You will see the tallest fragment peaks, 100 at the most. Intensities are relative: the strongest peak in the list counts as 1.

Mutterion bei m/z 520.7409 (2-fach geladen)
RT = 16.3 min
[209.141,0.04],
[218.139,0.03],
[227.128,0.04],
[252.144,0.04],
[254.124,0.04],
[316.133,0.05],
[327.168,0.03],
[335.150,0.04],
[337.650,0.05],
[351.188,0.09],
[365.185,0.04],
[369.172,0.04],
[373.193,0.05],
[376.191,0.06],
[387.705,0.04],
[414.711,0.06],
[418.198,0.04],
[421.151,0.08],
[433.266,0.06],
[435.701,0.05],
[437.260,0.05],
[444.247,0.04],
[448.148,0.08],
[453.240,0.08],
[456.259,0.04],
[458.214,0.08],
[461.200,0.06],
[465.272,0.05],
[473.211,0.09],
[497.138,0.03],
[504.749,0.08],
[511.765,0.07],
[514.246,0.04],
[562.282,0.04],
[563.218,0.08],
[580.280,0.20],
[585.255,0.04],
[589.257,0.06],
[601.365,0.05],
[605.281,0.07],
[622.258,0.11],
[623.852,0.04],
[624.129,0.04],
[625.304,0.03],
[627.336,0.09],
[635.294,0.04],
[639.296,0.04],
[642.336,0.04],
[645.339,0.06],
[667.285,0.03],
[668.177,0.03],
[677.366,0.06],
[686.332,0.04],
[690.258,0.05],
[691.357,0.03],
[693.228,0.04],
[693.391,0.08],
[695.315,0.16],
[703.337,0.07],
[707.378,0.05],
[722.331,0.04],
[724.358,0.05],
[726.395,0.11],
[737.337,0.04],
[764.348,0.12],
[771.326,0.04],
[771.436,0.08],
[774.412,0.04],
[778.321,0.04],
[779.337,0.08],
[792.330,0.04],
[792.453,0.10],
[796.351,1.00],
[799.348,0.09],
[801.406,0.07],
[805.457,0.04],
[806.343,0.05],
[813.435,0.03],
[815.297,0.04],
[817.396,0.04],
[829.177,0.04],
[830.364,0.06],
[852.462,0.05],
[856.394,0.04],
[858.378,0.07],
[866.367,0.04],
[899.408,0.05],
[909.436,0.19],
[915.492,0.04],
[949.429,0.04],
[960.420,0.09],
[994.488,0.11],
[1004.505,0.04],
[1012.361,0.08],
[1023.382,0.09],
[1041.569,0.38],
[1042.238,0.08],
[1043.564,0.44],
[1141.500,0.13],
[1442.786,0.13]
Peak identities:
mz,ion
461.200,b4
580.280,y5
690.258,b6-H2O
695.315,y6
779.337,y7-NH3
796.351,y7
909.436,y8
Top candidate: MITDC(cam)SVSK (very likely)
Modifications: carbamidomethylation on C5
Formula: C41H73N11O16S2
Calculated mass: 1039.4678 Da
Precursor error: -0.5 ppm
Matched intensity: 22%
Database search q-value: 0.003
Neutral mass: 1039.467 Da
Residues whose order the peaks leave open: C5-K9

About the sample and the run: Sample species: Flavobacterium johnsoniae. Digestion: trypsin. The instrument used was timsTOF Pro.